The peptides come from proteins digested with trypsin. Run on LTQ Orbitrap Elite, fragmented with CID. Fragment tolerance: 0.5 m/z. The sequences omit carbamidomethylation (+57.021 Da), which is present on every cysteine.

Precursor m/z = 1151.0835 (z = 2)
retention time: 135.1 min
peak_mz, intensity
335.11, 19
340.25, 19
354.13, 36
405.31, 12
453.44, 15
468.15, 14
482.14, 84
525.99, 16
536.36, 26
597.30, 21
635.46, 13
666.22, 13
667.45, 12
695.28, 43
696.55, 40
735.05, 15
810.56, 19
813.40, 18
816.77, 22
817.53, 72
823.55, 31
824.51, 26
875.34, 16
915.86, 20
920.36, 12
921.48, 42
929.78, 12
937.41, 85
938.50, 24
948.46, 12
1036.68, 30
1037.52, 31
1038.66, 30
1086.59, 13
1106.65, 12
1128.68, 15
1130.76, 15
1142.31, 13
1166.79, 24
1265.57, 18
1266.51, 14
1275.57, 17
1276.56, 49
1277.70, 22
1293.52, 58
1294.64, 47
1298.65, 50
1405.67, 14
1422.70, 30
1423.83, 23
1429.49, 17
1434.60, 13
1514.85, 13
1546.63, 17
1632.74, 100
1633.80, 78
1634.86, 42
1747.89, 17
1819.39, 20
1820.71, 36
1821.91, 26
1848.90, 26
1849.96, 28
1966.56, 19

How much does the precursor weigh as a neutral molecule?
2300.152 Da, obtained as 2 × (m/z − 1.00728).

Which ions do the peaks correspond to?
335.11: y3, 354.13: b3, 482.14: y4, 536.36: b5-H2O, 695.28: y6, 823.55: y7, 915.86: y16-H2O 2+, 920.36: y8-NH3, 937.41: y8, 938.50: y8 M+1, 1036.68: y9, 1086.59: y19-H2O 2+, 1142.31: p-H2O 2+, 1265.57: b11, 1266.51: b11 M+1, 1275.57: y11-H2O, 1276.56: y11-NH3, 1277.70: y11-NH3 M+1, 1293.52: y11, 1294.64: y11 M+1, 1405.67: y12-NH3, 1422.70: y12, 1423.83: y12 M+1, 1632.74: y14, 1633.80: y14 M+1, 1747.89: y15, 1848.90: y16, 1849.96: y16 M+1

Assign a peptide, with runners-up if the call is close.
(-17.03)-QEIVTDPLEQEVNKNVFMGK [very strong, 99%]

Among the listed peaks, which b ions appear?
b3 and b11.

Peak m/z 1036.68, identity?
At m/z 1036.68: y9, corresponding to the last 9 residues (VNKNVFMGK), charge 1+.

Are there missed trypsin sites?
1 found, after K14.